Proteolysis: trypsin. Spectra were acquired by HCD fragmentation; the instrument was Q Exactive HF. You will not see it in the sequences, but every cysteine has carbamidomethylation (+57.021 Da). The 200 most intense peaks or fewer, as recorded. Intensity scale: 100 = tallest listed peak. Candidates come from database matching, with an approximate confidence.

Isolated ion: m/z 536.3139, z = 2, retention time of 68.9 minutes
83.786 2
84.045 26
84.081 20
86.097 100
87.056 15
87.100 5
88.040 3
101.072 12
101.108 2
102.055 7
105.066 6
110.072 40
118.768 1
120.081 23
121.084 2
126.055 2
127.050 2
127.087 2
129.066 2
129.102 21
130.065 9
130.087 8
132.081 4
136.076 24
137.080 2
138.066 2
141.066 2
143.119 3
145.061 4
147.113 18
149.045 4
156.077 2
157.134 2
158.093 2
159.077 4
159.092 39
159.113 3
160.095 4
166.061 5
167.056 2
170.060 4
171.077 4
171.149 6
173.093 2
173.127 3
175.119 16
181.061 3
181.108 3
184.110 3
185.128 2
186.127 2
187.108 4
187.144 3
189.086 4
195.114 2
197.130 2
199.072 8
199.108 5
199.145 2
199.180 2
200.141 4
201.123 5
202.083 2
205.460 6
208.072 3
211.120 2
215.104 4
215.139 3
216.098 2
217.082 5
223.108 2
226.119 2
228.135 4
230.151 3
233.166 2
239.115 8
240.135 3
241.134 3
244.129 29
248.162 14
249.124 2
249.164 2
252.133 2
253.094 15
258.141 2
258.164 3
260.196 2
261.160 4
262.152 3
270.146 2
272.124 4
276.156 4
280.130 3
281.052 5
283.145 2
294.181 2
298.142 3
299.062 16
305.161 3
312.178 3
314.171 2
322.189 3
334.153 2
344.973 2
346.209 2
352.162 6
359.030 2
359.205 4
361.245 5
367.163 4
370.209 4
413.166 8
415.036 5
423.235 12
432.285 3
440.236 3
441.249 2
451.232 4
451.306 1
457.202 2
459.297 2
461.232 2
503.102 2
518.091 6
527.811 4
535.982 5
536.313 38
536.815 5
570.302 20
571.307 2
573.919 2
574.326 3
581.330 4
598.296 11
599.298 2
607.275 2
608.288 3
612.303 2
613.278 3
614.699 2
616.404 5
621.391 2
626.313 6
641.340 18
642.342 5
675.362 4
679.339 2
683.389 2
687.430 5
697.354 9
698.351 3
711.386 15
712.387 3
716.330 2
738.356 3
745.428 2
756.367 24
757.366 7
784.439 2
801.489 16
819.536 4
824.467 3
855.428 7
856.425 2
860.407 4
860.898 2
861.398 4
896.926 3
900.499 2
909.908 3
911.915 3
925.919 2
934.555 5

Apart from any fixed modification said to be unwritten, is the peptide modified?
None.

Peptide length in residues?
Its length is 9 residues.

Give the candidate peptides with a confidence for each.
1) HDVVFLITK: very strong, 99%

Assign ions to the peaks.
mz,ion
84.081,imm. K-NH3
86.097,imm. L/I
87.100,imm. L/I 13C
88.040,imm. D
101.108,imm. K
110.072,imm. H
120.081,imm. F
121.084,imm. F 13C
129.102,y1-H2O
130.087,y1-NH3
147.113,y1
226.119,b4++
230.151,y2-H2O
248.162,y2
249.164,y2 13C
253.094,b2
314.171,int. DVV
334.153,b3-H2O
352.162,b3
361.245,y3
423.235,a4
451.232,b4
459.297,int. VVFL
536.313,precursor++
536.815,precursor++ 13C
570.302,a5
571.307,a5 13C
598.296,b5
599.298,b5 13C
621.391,y5
683.389,a6
711.386,b6
712.387,b6 13C
819.536,y7
824.467,b7
934.555,y8